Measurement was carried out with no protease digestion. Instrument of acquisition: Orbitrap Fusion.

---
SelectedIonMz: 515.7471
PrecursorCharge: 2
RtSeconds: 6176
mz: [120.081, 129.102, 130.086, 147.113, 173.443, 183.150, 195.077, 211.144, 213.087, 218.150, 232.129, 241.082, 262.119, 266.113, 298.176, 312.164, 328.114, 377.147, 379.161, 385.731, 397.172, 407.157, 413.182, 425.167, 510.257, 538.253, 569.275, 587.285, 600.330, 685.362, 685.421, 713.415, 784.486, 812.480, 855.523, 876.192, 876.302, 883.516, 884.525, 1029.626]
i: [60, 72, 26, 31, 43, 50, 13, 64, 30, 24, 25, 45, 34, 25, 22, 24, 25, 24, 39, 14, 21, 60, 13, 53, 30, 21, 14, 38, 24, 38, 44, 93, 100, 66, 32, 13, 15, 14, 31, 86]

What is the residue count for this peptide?
9 residues in total.

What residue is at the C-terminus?
That is valine (V).

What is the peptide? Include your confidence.
(-17.03)-QESPLFNNV [99%]

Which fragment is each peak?
y2	232.129
b2	241.082
b3	328.114
b4	425.167
b5	538.253
b4-H2O	407.157
a2	213.087
a4	397.172
a5	510.257
int SPL	298.176
Imm-F	120.081

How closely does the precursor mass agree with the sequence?
The theoretical value, m/z 515.7456, yields a relative error of +2.8 ppm.

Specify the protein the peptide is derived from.
Vacuolar protein-sorting-associated protein 25 (VPS25, Q9BRG1), residues 55 to 63.

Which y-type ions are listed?
y2.

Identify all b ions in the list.
b2, b3, b4 and b5.